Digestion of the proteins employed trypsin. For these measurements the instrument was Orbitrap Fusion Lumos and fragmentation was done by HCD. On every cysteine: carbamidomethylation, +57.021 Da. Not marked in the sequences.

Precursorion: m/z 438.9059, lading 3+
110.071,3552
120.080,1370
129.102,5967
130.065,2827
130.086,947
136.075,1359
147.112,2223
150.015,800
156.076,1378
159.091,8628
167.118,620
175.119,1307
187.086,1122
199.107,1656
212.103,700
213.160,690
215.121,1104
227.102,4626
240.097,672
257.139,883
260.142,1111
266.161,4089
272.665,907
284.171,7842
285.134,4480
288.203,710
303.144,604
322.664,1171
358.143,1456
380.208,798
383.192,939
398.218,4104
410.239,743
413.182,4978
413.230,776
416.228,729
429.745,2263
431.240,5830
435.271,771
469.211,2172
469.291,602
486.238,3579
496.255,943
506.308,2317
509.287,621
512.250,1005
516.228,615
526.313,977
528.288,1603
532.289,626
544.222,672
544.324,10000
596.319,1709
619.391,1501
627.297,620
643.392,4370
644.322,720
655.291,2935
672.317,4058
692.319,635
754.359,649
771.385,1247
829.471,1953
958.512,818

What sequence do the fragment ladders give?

With m/z 438.9059 and charge 3+, the precursor has a neutral mass of 1313.696 Da.

The y ladder begins at 19.018 (water plus a proton) and is read from the C-terminus:
y1 147.112: +128.094 = K
y2 284.171: +137.059 = H
y3 431.240: +147.069 = F
y4 544.324: +113.084 = L/I
y5 643.392: +99.068 = V
y6 829.471: +186.079 = W
y7 958.512: +129.041 = E
Step from the last y ion to MH+: 356.19 = an unread stretch

The b series goes from the N-terminus, and its starting value is a proton (1.007):
b2 260.142: +259.135 = tentatively K + M, order unknown
b4 486.238: +226.096 = tentatively E + P, order unknown
b5 672.317: +186.079 = W
b6 771.385: +99.068 = V

The complement of y 958.512 lies 97.06 from b 260.142: P

Combined: [gap 259.135]PEWVLFHK. These steps give only the mass of each gap. Each L may be isoleucine.

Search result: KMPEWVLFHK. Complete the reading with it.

Gap 259.135 -> KM (259.135)
The peptide's calculated mass is 1313.695 Da.

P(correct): 99%
Identified fragments: 147.112 is y1, 284.171 is y2, 431.240 is y3, 544.324 is y4, 272.665 is y4++, 643.392 is y5, 829.471 is y6, 958.512 is y7, 528.288 is y8++, 260.142 is b2, 486.238 is b4, 672.317 is b5, 771.385 is b6, 129.102 is y1-H2O, 130.086 is y1-NH3, 266.161 is y2-H2O, 413.230 is y3-H2O, 526.313 is y4-H2O, 469.211 is b4-NH3, 655.291 is b5-NH3, 754.359 is b6-NH3, 644.322 is a5, 199.107 is int(PE-CO), 213.160 is int(VL), 227.102 is int(PE), 257.139 is int(FH-CO), 285.134 is int(FH), 358.143 is int(MPE), 398.218 is int(LFH), 413.182 is int(PEW), 512.250 is int(PEWV), 544.222 is int(MPEW), 110.071 is immonium H, 120.080 is immonium F, 159.091 is immonium W